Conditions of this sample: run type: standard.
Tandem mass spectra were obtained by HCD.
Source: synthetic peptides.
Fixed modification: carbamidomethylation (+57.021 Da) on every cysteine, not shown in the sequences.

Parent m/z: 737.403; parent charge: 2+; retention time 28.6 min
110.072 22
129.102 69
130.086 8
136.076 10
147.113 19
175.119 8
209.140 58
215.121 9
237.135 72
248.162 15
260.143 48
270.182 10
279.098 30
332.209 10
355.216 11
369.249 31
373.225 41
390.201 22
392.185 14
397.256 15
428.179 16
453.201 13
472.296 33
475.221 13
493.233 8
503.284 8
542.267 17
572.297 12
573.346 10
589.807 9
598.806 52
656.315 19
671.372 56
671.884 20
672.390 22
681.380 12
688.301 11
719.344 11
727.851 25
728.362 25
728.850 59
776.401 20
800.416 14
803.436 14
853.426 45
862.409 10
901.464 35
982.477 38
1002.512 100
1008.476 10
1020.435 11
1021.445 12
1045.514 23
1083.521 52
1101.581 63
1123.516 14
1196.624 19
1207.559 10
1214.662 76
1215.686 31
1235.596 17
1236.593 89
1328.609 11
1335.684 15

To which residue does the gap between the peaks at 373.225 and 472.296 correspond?
Gap: 99.071 | Match: valine (V) | Residue mass: 99.068

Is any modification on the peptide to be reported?
No reportable modification.

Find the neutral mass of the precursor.
(m/z − 1.00728) × 2 = 1472.791 Da.

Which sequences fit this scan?
MKLVTTEPAINEK (confidence 99%)

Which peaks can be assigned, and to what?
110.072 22 ?
129.102 69 y1-H2O
130.086 8 y1-NH3
136.076 10 ?
147.113 19 y1
175.119 8 ?
209.140 58 ?
215.121 9 ?
237.135 72 ?
248.162 15 ?
260.143 48 b2
270.182 10 ?
279.098 30 ?
332.209 10 ?
355.216 11 b3-H2O
369.249 31 ?
373.225 41 b3
390.201 22 y3
392.185 14 ?
397.256 15 ?
428.179 16 ?
453.201 13 ?
472.296 33 b4
475.221 13 ?
493.233 8 ?
503.284 8 y4
542.267 17 ?
572.297 12 ?
573.346 10 b5
589.807 9 ?
598.806 52 ?
656.315 19 ?
671.372 56 y6
671.884 20 y12(2+)
672.390 22 y12(2+) isotope
681.380 12 ?
688.301 11 ?
719.344 11 ?
727.851 25 ?
728.362 25 ?
728.850 59 ?
776.401 20 ?
800.416 14 y7
803.436 14 b7
853.426 45 ?
862.409 10 ?
901.464 35 y8
982.477 38 ?
1002.512 100 y9
1008.476 10 ?
1020.435 11 ?
1021.445 12 ?
1045.514 23 ?
1083.521 52 ?
1101.581 63 y10
1123.516 14 ?
1196.624 19 ?
1207.559 10 ?
1214.662 76 y11
1215.686 31 ?
1235.596 17 ?
1236.593 89 ?
1328.609 11 ?
1335.684 15 ?

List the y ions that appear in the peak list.
y1, y3, y4, y6, y7, y8, y9, y10, y11 and y12.

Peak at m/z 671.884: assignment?
The peak at m/z 671.884 is assigned to y12(2+), which represents the last 12 residues (KLVTTEPAINEK), charge 2+.